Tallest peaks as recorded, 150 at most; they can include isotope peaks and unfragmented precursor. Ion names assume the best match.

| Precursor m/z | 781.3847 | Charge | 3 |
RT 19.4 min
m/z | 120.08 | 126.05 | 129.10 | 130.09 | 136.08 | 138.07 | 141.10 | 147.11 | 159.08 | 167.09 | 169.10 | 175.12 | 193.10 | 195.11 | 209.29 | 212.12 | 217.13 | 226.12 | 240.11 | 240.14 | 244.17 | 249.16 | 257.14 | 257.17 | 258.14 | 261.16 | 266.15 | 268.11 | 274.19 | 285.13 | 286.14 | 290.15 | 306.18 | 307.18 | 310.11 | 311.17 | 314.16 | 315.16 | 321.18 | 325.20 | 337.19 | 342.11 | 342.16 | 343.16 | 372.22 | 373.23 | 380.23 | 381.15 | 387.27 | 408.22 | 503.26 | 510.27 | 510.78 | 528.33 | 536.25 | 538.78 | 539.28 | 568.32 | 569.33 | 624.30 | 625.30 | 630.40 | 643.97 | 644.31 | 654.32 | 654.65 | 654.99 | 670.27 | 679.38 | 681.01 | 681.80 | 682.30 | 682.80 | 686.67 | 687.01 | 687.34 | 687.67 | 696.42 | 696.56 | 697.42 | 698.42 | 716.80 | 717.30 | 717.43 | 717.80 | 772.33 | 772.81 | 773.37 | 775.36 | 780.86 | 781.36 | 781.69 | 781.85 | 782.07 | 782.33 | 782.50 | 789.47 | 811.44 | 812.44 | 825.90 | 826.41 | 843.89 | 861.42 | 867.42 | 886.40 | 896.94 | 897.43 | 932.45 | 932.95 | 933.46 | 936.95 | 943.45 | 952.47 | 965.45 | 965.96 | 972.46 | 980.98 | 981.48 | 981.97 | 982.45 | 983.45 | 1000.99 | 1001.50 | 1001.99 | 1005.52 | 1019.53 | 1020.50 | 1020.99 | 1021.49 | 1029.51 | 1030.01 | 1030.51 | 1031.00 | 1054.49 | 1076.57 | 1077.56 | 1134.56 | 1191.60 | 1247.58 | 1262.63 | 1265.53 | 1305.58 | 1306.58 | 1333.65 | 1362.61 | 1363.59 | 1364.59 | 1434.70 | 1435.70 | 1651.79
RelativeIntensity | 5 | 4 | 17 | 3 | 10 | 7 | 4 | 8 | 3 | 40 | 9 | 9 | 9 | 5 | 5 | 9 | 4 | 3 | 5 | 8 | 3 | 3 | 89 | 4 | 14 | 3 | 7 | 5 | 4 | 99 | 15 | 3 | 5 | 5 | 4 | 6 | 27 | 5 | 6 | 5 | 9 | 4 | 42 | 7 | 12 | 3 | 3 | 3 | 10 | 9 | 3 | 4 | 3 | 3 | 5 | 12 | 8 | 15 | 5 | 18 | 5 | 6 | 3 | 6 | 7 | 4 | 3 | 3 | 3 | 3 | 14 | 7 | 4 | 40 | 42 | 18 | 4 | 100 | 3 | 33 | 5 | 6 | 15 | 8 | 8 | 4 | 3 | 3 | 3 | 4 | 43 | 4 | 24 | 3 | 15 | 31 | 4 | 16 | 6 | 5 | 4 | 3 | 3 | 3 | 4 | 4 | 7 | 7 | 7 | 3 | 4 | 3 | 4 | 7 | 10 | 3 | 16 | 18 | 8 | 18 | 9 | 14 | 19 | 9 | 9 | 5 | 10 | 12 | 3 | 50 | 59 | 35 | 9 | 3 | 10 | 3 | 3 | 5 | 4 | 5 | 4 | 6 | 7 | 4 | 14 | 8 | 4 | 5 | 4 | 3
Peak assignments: {"120.08": "immonium F", "129.10": "y(1)-H2O", "130.09": "y(1)-NH3", "141.10": "internal PA-CO", "147.11": "y(1)", "169.10": "internal PA", "195.11": "internal PP", "226.12": "internal PGA", "240.14": "internal PAA", "257.14": "a(2)", "258.14": "a(2) M+1", "266.15": "internal PPA", "285.13": "b(2)", "286.14": "b(2) M+1", "310.11": "internal H(+57.02)D", "311.17": "internal PAAA", "315.16": "internal AAAT", "325.20": "internal PAR", "337.19": "internal PPAA", "372.22": "y(4)", "373.23": "y(4) M+1", "381.15": "internal DAH(+57.02)", "408.22": "internal PPAAA", "503.26": "y(9)^2", "528.33": "y(5)", "538.78": "y(10)^2", "539.28": "y(10)^2 M+1", "654.32": "y(20)^3", "679.38": "y(7)-NH3", "686.67": "y(21)^3", "687.01": "y(21)^3 M+1", "687.34": "y(21)^3 M+2", "687.67": "y(21)^3 M+3", "696.42": "y(7)", "697.42": "y(7) M+1", "698.42": "y(7) M+2", "775.36": "y(15)^2", "811.44": "y(8)", "812.44": "y(8) M+1", "825.90": "y(16)^2", "861.42": "y(17)^2", "896.94": "y(18)^2", "932.45": "y(19)^2", "932.95": "y(19)^2 M+1", "933.46": "y(19)^2 M+2", "972.46": "y(20)-NH3^2", "980.98": "y(20)^2", "981.48": "y(20)^2 M+1", "981.97": "y(20)^2 M+2", "1005.52": "y(9)", "1020.50": "y(21)-H2O^2", "1020.99": "y(21)-H2O^2 M+1", "1021.49": "y(21)-H2O^2 M+2", "1029.51": "y(21)^2", "1030.01": "y(21)^2 M+1", "1030.51": "y(21)^2 M+2", "1031.00": "y(21)^2 M+3", "1054.49": "b(21)-NH3^2", "1076.57": "y(10)", "1191.60": "y(11)", "1262.63": "y(12)", "1333.65": "y(13)", "1434.70": "y(14)", "1435.70": "y(14) M+1"}
First choice: HFPPAAATDTAADAH(+57.02)DPARPGAK
Assignment confidence: probable, 85%
Competing matches: none
Molecular formula: C101H152N32O33
Calculated monoisotopic mass: 2341.1200 Da
Precursor mass error: +5.3 ppm
Cleavages seen: 18 of 22
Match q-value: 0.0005

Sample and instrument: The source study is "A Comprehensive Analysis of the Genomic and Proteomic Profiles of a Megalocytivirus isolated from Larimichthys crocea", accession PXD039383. The sample was taken from Megalocytivirus sp. Conditions of this sample: strain: FD201807; material: supernatant of virus-infected cells; genome: OQ475017. The proteins were cleaved with trypsin. Recorded with HCD fragmentation (instrument: Q Exactive HF).